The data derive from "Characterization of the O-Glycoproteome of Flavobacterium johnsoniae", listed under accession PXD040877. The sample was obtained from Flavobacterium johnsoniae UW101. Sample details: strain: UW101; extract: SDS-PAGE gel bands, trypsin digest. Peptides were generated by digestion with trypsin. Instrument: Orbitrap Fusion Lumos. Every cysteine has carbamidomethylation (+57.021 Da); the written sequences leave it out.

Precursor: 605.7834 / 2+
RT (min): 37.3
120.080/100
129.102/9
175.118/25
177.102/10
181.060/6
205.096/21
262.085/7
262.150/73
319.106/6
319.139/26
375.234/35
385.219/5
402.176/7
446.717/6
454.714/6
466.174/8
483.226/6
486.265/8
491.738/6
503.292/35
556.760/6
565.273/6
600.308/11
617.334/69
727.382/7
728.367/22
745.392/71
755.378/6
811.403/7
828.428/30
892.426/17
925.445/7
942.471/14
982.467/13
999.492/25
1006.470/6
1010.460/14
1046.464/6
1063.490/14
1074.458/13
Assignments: y1 175.12; y2 262.15; y3 375.23; y4 503.29; y5 617.33; y6 745.39; y7 892.43; y7++ 446.72; y8 1006.47; y9 1063.49; b2 205.10; b3 319.14; b4 466.17; y4-NH3 486.27; y5-NH3 600.31; y6-H2O 727.38; y6-NH3 728.37; y7-CH4SO 828.43; y8-CH4SO 942.47; y9-CH4SO 999.49; y9-NH3 1046.46; b4-CH4SO 402.18; a2 177.10; internal NM(+15.99) 262.09; internal GNM(+15.99) 319.11; Imm-F 120.08
ID: FGNM(+15.99)QNQISR, 99%
Chemical formula: C49H79N17O17S
Monoisotopic mass: 1209.5561 Da
Explained intensity: 86%
Bonds covered: 9 of 9
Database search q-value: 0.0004
Species: Flavobacterium johnsoniae
Precursor neutral mass: 1209.552 Da
Termini: one end was not made by the enzyme